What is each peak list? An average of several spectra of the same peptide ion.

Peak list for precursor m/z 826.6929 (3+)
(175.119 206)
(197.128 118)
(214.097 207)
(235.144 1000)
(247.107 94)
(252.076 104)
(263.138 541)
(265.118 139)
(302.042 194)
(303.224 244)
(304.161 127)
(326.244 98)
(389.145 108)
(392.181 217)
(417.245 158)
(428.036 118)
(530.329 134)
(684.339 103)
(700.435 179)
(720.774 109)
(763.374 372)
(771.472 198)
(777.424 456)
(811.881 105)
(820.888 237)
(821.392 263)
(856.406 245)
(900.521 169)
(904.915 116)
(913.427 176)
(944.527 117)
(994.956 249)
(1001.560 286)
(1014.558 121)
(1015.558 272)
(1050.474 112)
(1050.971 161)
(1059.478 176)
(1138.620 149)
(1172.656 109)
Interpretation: VYEYNADSASC(+57.02)H(+79.97)TEAGLILER
ID confidence: 0.99
Other contenders: n/a
Chemical formula: C102H157N28O40PS
Calculated mass: 2477.0570 Da
Matched intensity: 39%
Bonds covered: 10 of 20
From protein: Bifunctional glutathionylspermidine synthetase/amidase (gss, P0AES0)
Protein's organism: Escherichia coli
Order taken from the database: V1-Y2, Y4-H12, G16-L17
What each peak is:
235.144: a2
263.138: b2
1001.560: y9
392.181: b3
175.119: y1
771.472: y7
700.435: y6
900.521: y8
417.245: y3
530.329: y4
304.161: y2

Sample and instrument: The biological material was derived from Escherichia coli. MS2 fragmentation method: HCD.